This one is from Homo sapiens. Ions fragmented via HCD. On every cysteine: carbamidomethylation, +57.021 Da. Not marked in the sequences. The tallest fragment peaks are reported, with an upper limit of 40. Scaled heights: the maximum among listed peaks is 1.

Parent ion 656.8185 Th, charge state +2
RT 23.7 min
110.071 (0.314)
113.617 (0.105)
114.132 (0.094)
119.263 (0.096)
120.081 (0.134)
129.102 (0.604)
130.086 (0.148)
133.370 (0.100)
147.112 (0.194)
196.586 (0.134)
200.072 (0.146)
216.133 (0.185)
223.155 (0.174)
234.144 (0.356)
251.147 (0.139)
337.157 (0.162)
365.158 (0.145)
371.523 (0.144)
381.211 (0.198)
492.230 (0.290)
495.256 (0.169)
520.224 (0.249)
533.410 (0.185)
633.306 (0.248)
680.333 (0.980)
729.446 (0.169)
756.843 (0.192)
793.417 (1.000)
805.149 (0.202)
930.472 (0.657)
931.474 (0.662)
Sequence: GTSHHLGQNFSK (almost certain)
Elemental formula: C56H85N19O18
Precursor mass error: -7.3 ppm
Matched intensity: 76%
Cleavages seen: 7 of 11
Taxon: Homo sapiens
Precursor neutral mass: 1311.622 Da
Matched peaks:
110.071: imm. H
120.081: imm. F
129.102: y1-H2O
130.086: y1-NH3
147.112: y1
216.133: y2-H2O
234.144: y2
365.158: b4-H2O
381.211: y3
492.230: a5
495.256: y4
520.224: b5
633.306: b6
680.333: y6
793.417: y7
930.472: y8
931.474: y8 iso1